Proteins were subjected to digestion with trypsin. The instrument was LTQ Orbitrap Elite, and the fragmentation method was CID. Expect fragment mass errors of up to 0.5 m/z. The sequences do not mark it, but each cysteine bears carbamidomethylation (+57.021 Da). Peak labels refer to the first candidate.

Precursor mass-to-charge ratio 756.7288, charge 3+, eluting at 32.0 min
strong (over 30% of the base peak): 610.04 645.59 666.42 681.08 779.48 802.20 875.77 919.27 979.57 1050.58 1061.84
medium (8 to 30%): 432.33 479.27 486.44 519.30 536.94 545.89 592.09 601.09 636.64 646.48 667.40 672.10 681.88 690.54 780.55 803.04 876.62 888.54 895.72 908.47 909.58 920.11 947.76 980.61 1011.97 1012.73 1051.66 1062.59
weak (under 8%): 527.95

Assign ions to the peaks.
645.59 = b14²⁺, 802.20 = b17²⁺, 681.08 = b15²⁺, 875.77 = b18²⁺, 666.42 = y6, 979.57 = y9, 919.27 = b19²⁺, 610.04 = b13²⁺, 779.48 = y7, 1061.84 = b22²⁺, 1050.58 = y10, 908.47 = y8, 519.30 = y5, 980.61 = y9 M+1, 536.94 = b12-H2O²⁺, 486.44 = b11-H2O²⁺, 947.76 = b20²⁺, 909.58 = y8 M+1, 601.09 = b13-H2O²⁺, 667.40 = y6 M+1, 432.33 = y4, 1011.97 = b21²⁺, 1051.66 = y10 M+1, 888.54 = b10, 479.27 = b5, 545.89 = b12²⁺, 672.10 = b15-H2O²⁺, 780.55 = y7 M+1, 690.54 = b8, 895.72 = y18²⁺

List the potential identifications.
RPPGAPGGPTTTQAAELFSGEVK (confidence 99%)

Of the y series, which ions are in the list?
y4, y5, y6, y7, y8, y9, y10 and y18.